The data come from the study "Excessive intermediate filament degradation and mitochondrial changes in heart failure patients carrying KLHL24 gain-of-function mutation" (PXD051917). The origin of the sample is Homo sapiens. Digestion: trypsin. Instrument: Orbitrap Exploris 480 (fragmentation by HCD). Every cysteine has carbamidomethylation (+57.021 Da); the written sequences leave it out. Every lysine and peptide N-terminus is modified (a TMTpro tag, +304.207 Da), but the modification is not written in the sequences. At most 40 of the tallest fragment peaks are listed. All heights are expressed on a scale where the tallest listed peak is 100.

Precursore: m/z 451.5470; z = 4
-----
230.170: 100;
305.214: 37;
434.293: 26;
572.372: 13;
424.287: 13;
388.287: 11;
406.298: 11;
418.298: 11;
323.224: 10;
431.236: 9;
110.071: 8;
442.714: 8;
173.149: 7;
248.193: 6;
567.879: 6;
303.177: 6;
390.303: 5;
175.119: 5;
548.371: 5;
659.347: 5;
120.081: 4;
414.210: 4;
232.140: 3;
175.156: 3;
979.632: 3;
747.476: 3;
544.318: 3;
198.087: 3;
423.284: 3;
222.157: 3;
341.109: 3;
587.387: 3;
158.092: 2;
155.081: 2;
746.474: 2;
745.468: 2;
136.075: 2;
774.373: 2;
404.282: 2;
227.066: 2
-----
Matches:
* LPGPPGKPK (prob. 0.98)
Modifications: only the fixed ones
Calculated mass: 1802.1600 Da
Precursor mass error: -0.6 ppm
Bond coverage: 4 of 8
Taxon: Homo sapiens
Matched peaks: cleaved tag at 305.214, a1 at 390.303, b1 at 418.298, y1-NH3 at 434.293, y2 at 548.371, y5^2 at 567.879, b3 at 572.372